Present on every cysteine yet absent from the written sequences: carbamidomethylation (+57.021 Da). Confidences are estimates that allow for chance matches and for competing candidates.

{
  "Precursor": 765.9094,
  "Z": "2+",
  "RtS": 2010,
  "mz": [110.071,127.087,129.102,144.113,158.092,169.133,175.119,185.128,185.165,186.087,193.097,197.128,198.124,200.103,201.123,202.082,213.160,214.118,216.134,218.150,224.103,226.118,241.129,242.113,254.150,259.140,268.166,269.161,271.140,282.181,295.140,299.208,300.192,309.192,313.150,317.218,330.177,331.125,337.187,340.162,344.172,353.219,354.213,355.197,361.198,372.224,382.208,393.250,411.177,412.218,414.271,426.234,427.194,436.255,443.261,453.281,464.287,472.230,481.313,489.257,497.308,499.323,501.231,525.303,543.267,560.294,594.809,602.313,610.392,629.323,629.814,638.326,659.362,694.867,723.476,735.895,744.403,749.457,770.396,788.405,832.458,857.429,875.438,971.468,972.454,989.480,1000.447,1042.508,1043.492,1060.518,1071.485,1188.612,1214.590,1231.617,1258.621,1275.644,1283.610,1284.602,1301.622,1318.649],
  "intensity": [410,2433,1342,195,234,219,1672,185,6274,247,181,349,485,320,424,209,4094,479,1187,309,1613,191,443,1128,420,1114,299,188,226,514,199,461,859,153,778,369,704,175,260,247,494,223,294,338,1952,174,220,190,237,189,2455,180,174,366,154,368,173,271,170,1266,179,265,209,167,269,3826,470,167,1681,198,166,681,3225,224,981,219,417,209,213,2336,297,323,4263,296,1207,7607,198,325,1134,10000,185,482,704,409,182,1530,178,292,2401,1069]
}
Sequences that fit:
- (+43.01)-VLSKANSEVAQWR | good
- VLSK(+43.01)ANSEVAQWR | speculative
Modified residues: carbamylation on the N-terminus | Error: +6.0 ppm | Order not fixed by the main ion series: none
What each peak is under the best match:
- 1060.52: y9
- 989.48: y8
- 875.44: y7
- 560.29: y4
- 659.36: y5
- 788.41: y6
- 361.20: y2
- 175.12: y1
- 1275.64: y11
- 489.26: y3
- 972.45: y8-NH3
- 216.13: int SK
- 1043.49: y9-NH3
- 638.33: y11^2
- 344.17: y2-NH3
- 198.12: int SK-H2O
- 1188.61: y10
- 594.81: y10^2
- 201.12: int LS
- 453.28: b4-H2O
- 1042.51: y9-H2O
- 857.43: y7-H2O
- 200.10: int AQ
- 971.47: y8-H2O
- 472.23: y3-NH3
- 543.27: y4-NH3
- 186.09: int AN
- 158.09: y1-NH3
- 694.87: y12^2
- 770.40: y6-H2O
- 202.08: int NS
- 629.32: y11-H2O^2
- 1258.62: y11-NH3
- 331.13: int NSE
- 525.30: b5-NH3
- 629.81: y11-NH3^2

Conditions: The material is from Homo sapiens. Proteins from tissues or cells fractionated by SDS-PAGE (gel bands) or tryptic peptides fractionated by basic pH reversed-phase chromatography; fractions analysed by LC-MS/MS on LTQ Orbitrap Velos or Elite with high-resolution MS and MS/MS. Recorded for this sample: clinical group: histologically normal; time: adult; material: heart; extract: basic reversed-phase peptide fractionation; method: basic reversed-phase fractionation, LTQ Orbitrap Velos; fraction: 11. The proteins underwent trypsin digestion. The method of fragmentation was HCD.